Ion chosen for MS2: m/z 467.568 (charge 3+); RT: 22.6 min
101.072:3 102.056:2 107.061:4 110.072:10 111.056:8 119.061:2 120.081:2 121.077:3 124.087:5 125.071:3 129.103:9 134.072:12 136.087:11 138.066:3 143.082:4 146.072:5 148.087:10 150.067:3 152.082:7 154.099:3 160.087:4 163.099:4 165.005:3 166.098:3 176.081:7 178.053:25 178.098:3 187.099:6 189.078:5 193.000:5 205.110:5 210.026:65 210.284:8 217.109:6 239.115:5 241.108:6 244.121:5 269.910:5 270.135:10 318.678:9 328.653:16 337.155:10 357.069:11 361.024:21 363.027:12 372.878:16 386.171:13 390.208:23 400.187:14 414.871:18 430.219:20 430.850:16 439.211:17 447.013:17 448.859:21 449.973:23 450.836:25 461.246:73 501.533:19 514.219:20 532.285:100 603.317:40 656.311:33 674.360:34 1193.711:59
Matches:
  QEQQAAAAAAASQR (0.99)
Modified residues: none; Elemental formula: C55H93N21O22; Calculated monoisotopic mass: 1399.6804 Da; Intensity explained: 36%; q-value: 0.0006; Order taken from the database: Q1-Q3, S12-R14
Peak assignments: y5 (532.285); y4 (461.246); y6 (603.317); y7 (674.360); b6 (656.311); y3 (390.208); b4 (514.219); b3 (386.171); y3-NH3++ (187.099); a1 (101.072); imm E (102.056)

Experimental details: The analysed material came from Chlamydomonas reinhardtii. Sample details: material: isolated lipid droplets; treatment: nitrogen starvation; genotype: abhd1-2 knockout. For digestion, trypsin was used. Instrument of acquisition: Q Exactive HF.